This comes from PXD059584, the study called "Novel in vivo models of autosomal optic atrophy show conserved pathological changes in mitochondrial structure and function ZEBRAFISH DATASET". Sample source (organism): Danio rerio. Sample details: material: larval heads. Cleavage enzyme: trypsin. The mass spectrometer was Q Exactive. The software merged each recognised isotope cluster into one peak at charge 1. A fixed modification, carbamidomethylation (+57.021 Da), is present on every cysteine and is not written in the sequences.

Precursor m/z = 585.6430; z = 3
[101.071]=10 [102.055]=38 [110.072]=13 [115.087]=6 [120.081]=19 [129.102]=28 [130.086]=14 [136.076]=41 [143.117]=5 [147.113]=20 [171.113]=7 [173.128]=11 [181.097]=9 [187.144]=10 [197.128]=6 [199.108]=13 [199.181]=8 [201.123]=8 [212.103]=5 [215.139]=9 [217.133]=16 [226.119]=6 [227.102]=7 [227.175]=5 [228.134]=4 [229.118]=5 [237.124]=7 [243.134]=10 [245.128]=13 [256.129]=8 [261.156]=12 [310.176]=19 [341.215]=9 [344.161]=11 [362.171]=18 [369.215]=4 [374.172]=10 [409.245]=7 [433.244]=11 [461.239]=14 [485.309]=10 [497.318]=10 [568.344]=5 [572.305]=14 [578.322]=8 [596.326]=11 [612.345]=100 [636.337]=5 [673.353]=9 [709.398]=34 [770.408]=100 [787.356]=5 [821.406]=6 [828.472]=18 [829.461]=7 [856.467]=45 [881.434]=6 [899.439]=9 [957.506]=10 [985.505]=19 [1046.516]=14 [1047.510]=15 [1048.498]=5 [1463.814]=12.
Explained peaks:
ion	m/z
y1 +K	147.11
y2 +Y	310.18
y3 +V	409.25
y4 +Y	572.31
y5 +T	673.35
y6 +P	770.41
y7 +E	899.44
y8 +F	1046.52
b2 +DL	229.12
b6	612.35
b7 +P	709.40
b8 +F	856.47
b9 +E	985.51
y1-H2O	129.10
y1-NH3	130.09
y7-H2O	881.43
a2	201.12
a8	828.47
PT-CO internal	171.11
PT-H2O internal	181.10
PT internal	199.11
PF-CO internal	217.13
GAP internal	226.12
EP internal	227.10
VGA internal	228.13
PF internal	245.13
PTY-H2O internal	344.16
PTY internal	362.17
PFE internal	374.17
PTYV internal	461.24
Imm-E	102.06
Imm-F	120.08
Imm-Y	136.08
Best candidate: DLRVGAPFEPTYVYK
ID confidence: secure, 99%
Other candidates: nothing close
Theoretical neutral mass: 1753.9039 Da
Precursor error: +1.8 ppm
Matched intensity: 73%
Backbone bonds with an ion: 10 of 14
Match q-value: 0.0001
Protein: Ubiquitin carboxyl-terminal hydrolase (usp10, A0A0R4IVE2)
Measured neutral mass: 1753.907 Da
Order not shown by the fragments: D1-L2, R3-A6